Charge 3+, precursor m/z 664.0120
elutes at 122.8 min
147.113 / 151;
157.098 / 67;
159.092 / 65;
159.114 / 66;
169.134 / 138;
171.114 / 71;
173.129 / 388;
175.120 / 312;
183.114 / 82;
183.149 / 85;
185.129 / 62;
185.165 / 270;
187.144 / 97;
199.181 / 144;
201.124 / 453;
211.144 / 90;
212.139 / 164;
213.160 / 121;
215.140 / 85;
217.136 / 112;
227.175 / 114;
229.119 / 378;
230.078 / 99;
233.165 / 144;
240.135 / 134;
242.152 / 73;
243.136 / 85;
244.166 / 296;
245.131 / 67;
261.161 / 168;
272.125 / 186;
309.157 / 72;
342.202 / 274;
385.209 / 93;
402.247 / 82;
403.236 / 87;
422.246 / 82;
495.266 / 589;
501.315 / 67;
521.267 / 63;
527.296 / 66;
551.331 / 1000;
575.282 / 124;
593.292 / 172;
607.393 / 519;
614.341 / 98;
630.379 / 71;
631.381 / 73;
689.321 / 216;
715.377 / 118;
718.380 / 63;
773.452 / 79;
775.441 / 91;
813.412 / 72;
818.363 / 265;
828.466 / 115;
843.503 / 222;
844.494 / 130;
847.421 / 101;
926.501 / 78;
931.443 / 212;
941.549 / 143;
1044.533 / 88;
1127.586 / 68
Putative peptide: IVEAFGTEVLLENGDIDR
Confidence: very high
Next best: none in contention
Modifications: none | Elemental formula: C87H140N22O31 | Calculated monoisotopic mass: 1989.0055 Da | Error: +4.4 ppm | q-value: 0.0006 | From protein: Dephospho-CoA kinase domain-containing protein (Dcakd, Q8BHC4) | Position in protein: 49-66 | Species: Mus musculus | Measured neutral mass: 1989.014 Da | Order not shown by the fragments: I1-V2, A4-T7, G14-D15, I16-D17
Peak assignments:
| m/z | ion |
|---|---|
| 175.120 | y(1) |
| 403.236 | y(3) |
| 575.282 | y(5) |
| 689.321 | y(6) |
| 818.363 | y(7) |
| 931.443 | y(8) |
| 1044.533 | y(9) |
| 593.292 | y(16)^3 |
| 213.160 | b(2) |
| 342.202 | b(3) |
| 718.380 | b(7) |
| 847.421 | b(8) |
| 185.165 | a(2) |

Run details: The sample originates from Mus musculus. Digest: trypsin. MS/MS on Q Exactive Plus, fragmentation by HCD.